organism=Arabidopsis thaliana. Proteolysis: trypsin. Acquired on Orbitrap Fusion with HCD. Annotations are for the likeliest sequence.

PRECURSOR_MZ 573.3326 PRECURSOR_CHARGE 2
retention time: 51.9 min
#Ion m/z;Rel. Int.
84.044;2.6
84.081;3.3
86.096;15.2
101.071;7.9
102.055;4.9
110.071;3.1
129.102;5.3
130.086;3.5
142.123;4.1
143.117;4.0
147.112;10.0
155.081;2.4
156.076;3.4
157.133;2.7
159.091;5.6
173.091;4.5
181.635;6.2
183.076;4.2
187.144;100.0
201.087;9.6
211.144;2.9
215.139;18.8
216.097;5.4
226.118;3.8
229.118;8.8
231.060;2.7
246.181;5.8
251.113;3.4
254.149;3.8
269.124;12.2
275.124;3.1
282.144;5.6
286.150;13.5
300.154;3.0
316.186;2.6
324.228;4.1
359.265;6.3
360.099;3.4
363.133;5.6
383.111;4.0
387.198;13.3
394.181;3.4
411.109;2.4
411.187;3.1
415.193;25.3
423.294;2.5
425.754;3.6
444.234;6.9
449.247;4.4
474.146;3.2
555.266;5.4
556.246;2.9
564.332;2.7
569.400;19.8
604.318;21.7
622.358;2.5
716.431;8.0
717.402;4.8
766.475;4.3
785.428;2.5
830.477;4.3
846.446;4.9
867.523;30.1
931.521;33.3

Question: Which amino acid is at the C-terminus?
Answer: Lysine, written K.

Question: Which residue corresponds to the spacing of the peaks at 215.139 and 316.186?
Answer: Gap: 101.047 | Match: threonine (T) | Residue mass: 101.048

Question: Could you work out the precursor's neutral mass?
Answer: The calculation (m/z − 1.00728) × 2 returns 1144.651 Da.

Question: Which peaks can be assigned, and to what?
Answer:
147.112: y1 +K
246.181: y2 +V
359.265: y3 +L
569.400: y5 +PI
716.431: y6 +M(ox)
830.477: y7 +N
931.521: y8 +T
215.139: b2 +TI
316.186: b3 +T
129.102: y1-H2O
130.086: y1-NH3
766.475: y7-CH4SO
867.523: y8-CH4SO
187.144: a2
564.332: prec-H2O²⁺
211.144: internal PI
216.097: internal TN
324.228: internal PIL
363.133: internal TNM(ox)
423.294: internal PILV
84.081: immonium K-NH3
86.096: immonium L/I

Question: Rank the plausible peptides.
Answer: TITNM(ox)PILVK (confident, 99%)